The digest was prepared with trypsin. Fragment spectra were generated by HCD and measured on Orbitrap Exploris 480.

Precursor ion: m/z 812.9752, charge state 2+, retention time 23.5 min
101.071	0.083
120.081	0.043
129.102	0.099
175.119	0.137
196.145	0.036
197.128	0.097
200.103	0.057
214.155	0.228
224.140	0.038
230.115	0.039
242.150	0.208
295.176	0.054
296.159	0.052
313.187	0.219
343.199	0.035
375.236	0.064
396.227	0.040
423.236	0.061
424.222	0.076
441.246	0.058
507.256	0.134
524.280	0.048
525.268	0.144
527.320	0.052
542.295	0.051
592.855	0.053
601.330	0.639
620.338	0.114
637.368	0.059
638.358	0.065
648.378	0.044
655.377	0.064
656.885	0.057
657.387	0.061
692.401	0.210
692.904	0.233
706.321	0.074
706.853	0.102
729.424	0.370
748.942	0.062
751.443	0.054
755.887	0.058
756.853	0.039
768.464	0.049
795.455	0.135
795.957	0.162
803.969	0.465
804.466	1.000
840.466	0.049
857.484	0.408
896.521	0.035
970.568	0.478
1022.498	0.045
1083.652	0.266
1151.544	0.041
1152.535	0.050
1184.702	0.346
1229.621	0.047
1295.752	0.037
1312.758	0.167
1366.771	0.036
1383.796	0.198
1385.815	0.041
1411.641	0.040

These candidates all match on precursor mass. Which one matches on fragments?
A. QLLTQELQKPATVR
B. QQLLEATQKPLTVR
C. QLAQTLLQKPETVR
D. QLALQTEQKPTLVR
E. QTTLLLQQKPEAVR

QLAQTLLQKPETVR, listed as C. Match counts for b and y ions: 6 for A, 3 for B, 21 for C, 10 for D and 3 for E.

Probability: 99%
Marked peaks:
* 175.119 = y(1)
* 375.236 = y(3)
* 601.330 = y(5)
* 729.424 = y(6)
* 857.484 = y(7)
* 970.568 = y(8)
* 1083.652 = y(9)
* 1184.702 = y(10)
* 592.855 = y(10)++
* 1312.758 = y(11)
* 656.885 = y(11)++
* 1383.796 = y(12)
* 692.401 = y(12)++
* 748.942 = y(13)++
* 242.150 = b(2)
* 313.187 = b(3)
* 441.246 = b(4)
* 542.295 = b(5)
* 655.377 = b(6)
* 768.464 = b(7)
* 896.521 = b(8)
* 1366.771 = y(12)-NH3
* 224.140 = b(2)-H2O
* 295.176 = b(3)-H2O
* 296.159 = b(3)-NH3
* 423.236 = b(4)-H2O
* 424.222 = b(4)-NH3
* 524.280 = b(5)-H2O
* 525.268 = b(5)-NH3
* 637.368 = b(6)-H2O
* 101.071 = a(1)
* 214.155 = a(2)
* 803.969 = precursor-H2O++
* 804.466 = precursor-NH3++
* 200.103 = int AQ
* 230.115 = int QT
* 343.199 = int QTL
* 657.387 = y(11)++ M+1
* 692.904 = y(12)++ M+1